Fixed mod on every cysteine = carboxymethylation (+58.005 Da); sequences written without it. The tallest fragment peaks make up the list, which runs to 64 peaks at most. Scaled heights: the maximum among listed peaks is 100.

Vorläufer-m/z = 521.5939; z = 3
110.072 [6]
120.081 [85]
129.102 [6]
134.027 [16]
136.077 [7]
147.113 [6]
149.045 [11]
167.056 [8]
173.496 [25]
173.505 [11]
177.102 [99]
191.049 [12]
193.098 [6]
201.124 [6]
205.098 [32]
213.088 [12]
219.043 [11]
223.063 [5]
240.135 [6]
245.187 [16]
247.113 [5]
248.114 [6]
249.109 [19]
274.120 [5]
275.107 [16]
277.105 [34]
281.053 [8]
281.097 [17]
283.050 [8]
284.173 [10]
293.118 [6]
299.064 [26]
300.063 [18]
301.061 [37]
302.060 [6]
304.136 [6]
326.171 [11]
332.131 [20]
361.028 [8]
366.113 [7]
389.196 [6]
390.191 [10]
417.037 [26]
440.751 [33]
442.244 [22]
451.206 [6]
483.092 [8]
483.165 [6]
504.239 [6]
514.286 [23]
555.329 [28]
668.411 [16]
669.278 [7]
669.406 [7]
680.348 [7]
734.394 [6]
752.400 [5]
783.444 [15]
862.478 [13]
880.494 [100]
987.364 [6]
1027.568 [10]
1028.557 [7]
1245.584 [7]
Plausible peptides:
  GFLGCFPDIIGTHK (confidence 99%)
Modifications: only the fixed ones | Elemental formula: C72H107N17O20S | Bonds covered: 9 of 13 | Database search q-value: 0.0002 | Protein match: Sorting nexin-9 (SNX9, Q9Y5X1) | Residues: 498-511 | Measured neutral mass: 1561.760 Da
Labelled peaks:
y1: 147.11
y2: 284.17
y4: 442.24
y5: 555.33
y6: 668.41
y7: 783.44
y8: 880.49
y8++: 440.75
y9: 1027.57
y9++: 514.29
b2: 205.10
y1-H2O: 129.10
y8-H2O: 862.48
a2: 177.10
int GC-CO: 191.05
int PD: 213.09
int GC: 219.04
int PDI: 326.17
int LGC: 332.13
int GCF: 366.11
imm(H): 110.07
imm(F): 120.08

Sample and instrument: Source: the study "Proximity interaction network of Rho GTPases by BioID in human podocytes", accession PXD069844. Organism: Homo sapiens. Conditions of this sample: material: immortalized podocytes, streptavidin pulldown; treatment: BioID bait Rac1; genotype: wild type. The proteins were cleaved with trypsin. Run on Orbitrap Fusion.